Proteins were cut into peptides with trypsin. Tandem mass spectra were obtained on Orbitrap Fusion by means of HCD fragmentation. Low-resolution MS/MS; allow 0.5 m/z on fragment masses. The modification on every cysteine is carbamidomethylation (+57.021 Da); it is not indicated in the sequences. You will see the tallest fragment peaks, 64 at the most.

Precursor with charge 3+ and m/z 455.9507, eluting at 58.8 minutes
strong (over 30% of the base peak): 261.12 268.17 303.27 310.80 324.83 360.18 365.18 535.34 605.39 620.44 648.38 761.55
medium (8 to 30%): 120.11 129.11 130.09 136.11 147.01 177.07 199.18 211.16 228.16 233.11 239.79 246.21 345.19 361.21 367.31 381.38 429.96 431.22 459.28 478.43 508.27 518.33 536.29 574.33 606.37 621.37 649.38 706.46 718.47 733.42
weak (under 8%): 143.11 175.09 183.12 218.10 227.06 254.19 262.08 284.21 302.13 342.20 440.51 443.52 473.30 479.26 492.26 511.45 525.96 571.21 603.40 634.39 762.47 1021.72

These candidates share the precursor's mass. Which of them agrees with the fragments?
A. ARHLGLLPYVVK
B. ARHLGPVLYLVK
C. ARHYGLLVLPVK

A
Matching b and y ions: 23 for A, 12 for B and 6 for C.

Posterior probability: 99%
Peak identities:
  147.01 y1
  246.21 y2
  345.19 y3
  508.27 y4
  605.39 y5
  303.27 y5++
  718.47 y6
  360.18 y6++
  228.16 b2
  365.18 b3
  183.12 b3++
  239.79 b4++
  535.34 b5
  268.17 b5++
  324.83 b6++
  761.55 b7
  381.38 b7++
  429.96 b8++
  1021.72 b9
  511.45 b9++
  129.11 y1-H2O
  211.16 b2-NH3
  518.33 b5-NH3
  648.38 b6 or y11++
  136.11 immonium Y
  536.29 b5 iso1
  606.37 y5 iso1
  762.47 b7 iso1